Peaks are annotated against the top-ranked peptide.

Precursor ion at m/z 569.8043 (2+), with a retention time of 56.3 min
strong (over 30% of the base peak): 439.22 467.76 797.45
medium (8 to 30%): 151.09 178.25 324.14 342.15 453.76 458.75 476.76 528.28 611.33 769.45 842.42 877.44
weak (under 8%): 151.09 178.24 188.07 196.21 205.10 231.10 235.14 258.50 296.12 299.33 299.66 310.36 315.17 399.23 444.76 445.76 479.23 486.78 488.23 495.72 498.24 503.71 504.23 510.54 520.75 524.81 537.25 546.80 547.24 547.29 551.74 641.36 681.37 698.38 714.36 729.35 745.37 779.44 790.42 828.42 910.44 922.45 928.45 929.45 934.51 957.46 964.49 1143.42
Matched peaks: {"y1 +W": 205.10, "y2 +H": 342.15, "y4 +GV": 498.24, "y5 +I": 611.33, "b3 +REL": 399.23, "b4 +E": 528.28, "b5 +I": 641.36, "b6 +G": 698.38, "b7 +V": 797.45, "b8 +H": 934.51, "b8^2": 467.76, "y2-H2O": 324.14, "y8-H2O": 964.49, "b7-H2O": 779.44, "b8-H2O^2": 458.75, "a7": 769.45}
Candidate sequences:
1) RELEIGVHW (prob. 0.99)
Elemental formula: C52H79N15O14
Calculated mass: 1137.5931 Da
Matched intensity: 58%
Bond coverage: 6 of 8
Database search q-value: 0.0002
Looks chimeric with: TENDIRVM[Oxidation]F (2+), giving b2 231.10, y5 681.37, b6 729.35, b7 828.42, y7 910.44

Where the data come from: The sample comes from Homo sapiens. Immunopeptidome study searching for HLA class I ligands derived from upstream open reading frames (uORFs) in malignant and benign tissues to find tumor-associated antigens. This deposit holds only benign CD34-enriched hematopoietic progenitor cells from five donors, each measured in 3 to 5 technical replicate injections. Experimental condition: material: CD34-enriched hematopoietic progenitor cells from mobilized blood; clinical group: benign (no hematological malignancy); extract: HLA class I peptides (W6/32 immunoaffinity); method: nano-LC-MS/MS, Orbitrap Fusion Lumos, CID, positive. Note that the peptides were measured with no protease digestion. Precursors were fragmented using CID.